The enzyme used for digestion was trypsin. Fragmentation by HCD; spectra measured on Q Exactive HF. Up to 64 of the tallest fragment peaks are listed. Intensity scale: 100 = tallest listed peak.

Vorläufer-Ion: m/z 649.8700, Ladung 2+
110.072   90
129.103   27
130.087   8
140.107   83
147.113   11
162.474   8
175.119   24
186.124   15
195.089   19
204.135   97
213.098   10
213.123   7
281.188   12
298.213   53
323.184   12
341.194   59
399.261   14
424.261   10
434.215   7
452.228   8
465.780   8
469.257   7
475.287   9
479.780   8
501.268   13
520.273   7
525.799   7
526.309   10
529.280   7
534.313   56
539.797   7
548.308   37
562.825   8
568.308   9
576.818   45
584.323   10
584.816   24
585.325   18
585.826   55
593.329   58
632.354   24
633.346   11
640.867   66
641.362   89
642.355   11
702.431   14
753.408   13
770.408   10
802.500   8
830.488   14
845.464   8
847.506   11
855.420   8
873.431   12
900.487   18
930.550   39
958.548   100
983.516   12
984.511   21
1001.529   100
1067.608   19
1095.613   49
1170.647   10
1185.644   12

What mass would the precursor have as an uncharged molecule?
Take the m/z, subtract 1.00728, multiply what remains by 2, and you get 1297.725 Da.

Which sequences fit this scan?
IK(+56.03)TFRQQHGK
Match confidence: strong, 90%
Runners-up: none

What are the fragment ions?
  110.072 immonium H
  129.103 y1-H2O
  130.087 y1-NH3
  147.113 y1
  186.124 y2-H2O
  195.089 HG internal
  204.135 y2
  281.188 b2-NH3
  298.213 b2
  323.184 y3-H2O
  341.194 y3
  399.261 b3
  452.228 y4-NH3
  469.257 y4
  479.780 b7 2+
  501.268 y8 2+
  539.797 b8-NH3 2+
  548.308 b8 2+
  568.308 b9-NH3 2+
  576.818 b9 2+
  584.323 y9-H2O 2+
  584.816 y9-NH3 2+
  593.329 y9 2+
  640.867 precursor-H2O 2+
  641.362 precursor-NH3 2+
  702.431 b5
  753.408 y6
  802.500 a6
  830.488 b6
  900.487 y7
  930.550 a7
  958.548 b7
  983.516 y8-H2O
  984.511 y8-NH3
  1001.529 y8
  1067.608 a8
  1095.613 b8
  1185.644 y9

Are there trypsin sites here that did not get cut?
1 (after R5).

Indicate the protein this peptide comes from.
Citrate synthase, mitochondrial (CS, O75390), residues 48 to 57.

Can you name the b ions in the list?
b2, b3, b5, b6, b7, b8 and b9.